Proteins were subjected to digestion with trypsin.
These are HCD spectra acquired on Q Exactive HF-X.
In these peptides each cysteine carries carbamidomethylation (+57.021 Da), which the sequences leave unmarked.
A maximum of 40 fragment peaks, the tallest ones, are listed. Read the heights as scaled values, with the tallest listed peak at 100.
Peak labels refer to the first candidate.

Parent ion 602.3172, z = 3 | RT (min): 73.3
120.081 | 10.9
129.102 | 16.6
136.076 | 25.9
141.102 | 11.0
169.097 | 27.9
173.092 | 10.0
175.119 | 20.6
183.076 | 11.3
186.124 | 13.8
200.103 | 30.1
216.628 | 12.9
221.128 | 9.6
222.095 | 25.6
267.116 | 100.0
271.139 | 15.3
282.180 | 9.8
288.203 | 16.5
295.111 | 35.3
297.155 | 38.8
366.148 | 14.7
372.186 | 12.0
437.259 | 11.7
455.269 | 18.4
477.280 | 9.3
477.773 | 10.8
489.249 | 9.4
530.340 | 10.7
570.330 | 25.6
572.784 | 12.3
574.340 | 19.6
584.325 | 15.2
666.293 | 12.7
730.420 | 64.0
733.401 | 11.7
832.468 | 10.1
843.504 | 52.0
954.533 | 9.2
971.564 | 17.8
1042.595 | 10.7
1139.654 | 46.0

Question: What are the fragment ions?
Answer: imm. Y 136.076, internal PA-CO 141.102, internal PA 169.097, internal AT 173.092, y1 175.119, internal AQ 200.103, a2 267.116, internal AQA 271.139, y2 288.203, b2 295.111, internal PAQ 297.155, b3 366.148, internal AQAT 372.186, y7-H2O++ 477.280, y7-NH3++ 477.773, y3 530.340, y9++ 570.330, b6 666.293, y5 730.420, y6 843.504, y7-NH3 954.533, y7 971.564, y8 1042.595, y9 1139.654

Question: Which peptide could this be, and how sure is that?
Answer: MYAQATPAQLEAK[GG]LR, probability 0.99

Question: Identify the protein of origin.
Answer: General substrate transporter (A0A0F7SSK3), residues 273 to 287.